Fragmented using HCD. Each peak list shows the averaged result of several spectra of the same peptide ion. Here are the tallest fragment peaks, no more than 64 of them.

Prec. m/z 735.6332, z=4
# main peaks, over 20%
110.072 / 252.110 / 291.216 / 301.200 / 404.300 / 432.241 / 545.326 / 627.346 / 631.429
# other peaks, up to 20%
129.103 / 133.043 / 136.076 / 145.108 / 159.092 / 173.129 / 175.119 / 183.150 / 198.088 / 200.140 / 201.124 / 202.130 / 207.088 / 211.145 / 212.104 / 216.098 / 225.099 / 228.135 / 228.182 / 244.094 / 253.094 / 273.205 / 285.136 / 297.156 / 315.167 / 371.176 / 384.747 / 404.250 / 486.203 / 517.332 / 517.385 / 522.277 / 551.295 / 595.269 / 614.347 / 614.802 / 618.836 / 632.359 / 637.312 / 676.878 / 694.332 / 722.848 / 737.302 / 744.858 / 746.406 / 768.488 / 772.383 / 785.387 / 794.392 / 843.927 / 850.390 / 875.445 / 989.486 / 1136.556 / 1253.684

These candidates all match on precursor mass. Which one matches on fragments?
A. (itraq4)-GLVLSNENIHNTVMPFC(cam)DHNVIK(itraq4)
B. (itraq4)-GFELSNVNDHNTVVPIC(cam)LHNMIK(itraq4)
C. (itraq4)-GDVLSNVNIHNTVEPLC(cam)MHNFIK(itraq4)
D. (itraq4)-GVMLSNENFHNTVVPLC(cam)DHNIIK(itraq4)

D, which is (itraq4)-GVMLSNENFHNTVVPLC(cam)DHNIIK(itraq4).

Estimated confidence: 99%
Assignments: 291.216 = y1, 404.300 = y2, 517.385 = y3, 631.429 = y4, 768.488 = y5, 384.747 = y5^2, 522.277 = y7^2, 1253.684 = y9, 627.346 = y9^2, 676.878 = y10^2, 202.130 = b1, 301.200 = b2, 432.241 = b3, 545.326 = b4, 632.359 = b5, 746.406 = b6, 875.445 = b7, 989.486 = b8, 1136.556 = b9, 637.312 = b10^2, 694.332 = b11^2, 744.858 = b12^2, 794.392 = b13^2, 843.927 = b14^2, 618.836 = y9-17^2, 614.347 = b5-18, 785.387 = b13-18^2, 273.205 = a2, 404.250 = a3, 517.332 = a4, 173.129 = int LS-28, 183.150 = int PL-28, 198.088 = int NT-18, 200.140 = int NI-28, 201.124 = int LS, 211.145 = int PL, 216.098 = int NT, 225.099 = int DH-28, 228.135 = int NI, 244.094 = int NE, 252.110 = int HN, 253.094 = int DH, 285.136 = int FH, 297.156 = int LSN-18, 315.167 = int LSN, 371.176 = int PLC(cam), 486.203 = int PLC(cam)D, 737.302 = int PLC(cam)DHN, 110.072 = immonium H, 133.043 = immonium C(cam), 145.108 = cleaved tag